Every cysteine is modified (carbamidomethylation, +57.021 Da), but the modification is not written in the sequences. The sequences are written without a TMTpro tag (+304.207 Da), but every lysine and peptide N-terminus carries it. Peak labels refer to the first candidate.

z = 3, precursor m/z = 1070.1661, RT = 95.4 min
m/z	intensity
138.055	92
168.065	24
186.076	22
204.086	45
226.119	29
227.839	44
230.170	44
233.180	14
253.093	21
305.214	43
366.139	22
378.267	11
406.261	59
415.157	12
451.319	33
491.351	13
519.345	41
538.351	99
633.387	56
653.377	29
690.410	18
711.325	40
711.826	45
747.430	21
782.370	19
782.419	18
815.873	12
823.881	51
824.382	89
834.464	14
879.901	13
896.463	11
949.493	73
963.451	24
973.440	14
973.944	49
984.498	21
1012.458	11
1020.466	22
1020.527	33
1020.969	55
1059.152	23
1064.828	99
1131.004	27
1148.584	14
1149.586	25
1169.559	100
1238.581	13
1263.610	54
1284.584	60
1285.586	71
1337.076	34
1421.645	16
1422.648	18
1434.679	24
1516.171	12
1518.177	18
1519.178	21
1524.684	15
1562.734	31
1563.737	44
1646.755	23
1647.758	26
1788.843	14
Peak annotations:
mz,ion
1169.56,y(8)+
538.35,y(2)+
824.38,y(12)++ M+1
949.49,b(7)+
1285.59,y(9)+ M+1
1284.58,y(9)+
406.26,b(1)+
633.39,b(3)+
1263.61,b(10)+
823.88,y(12)++
711.83,y(10)++ M+1
1563.74,b(13)+ M+1
305.21,intact tag
519.35,b(2)+
711.33,y(10)++
451.32,y(1)+
1020.53,b(8)+
1562.73,b(13)+
653.38,y(3)+
226.12,internal QP
1647.76,y(12)+ M+1
1434.68,b(12)+
1646.76,y(12)+
1020.47,b(17)++
253.09,internal HN[Deamidated]
747.43,b(5)+
782.42,y(4)+
1422.65,y(10)+ M+1
690.41,b(4)+
1421.65,y(10)+
834.46,b(6)+
1148.58,b(9)+
973.44,y(15)++
491.35,a(2)+
415.16,internal QDGN
896.46,y(5)+
378.27,a(1)+
ID: TLNGGSDAQDGNQPQHN[Deamidated]GESNEDSK (high)
Formula: C116[13C]14H204N36[15N]4O54 | Share of listed intensity explained: 63% | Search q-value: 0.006 | Organism: Homo sapiens | Observed mass: 3207.476 Da | Order not fixed by the main ion series: G11-N12, P14-Q15, G18-S20

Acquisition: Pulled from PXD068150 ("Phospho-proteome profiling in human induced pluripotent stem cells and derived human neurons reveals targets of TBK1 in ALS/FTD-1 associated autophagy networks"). The sample was taken from Homo sapiens. Recorded for this sample: method: TMTpro 18-plex, Orbitrap HCD MS2. Enzyme used for proteolysis: trypsin. Fragment ions were generated by HCD.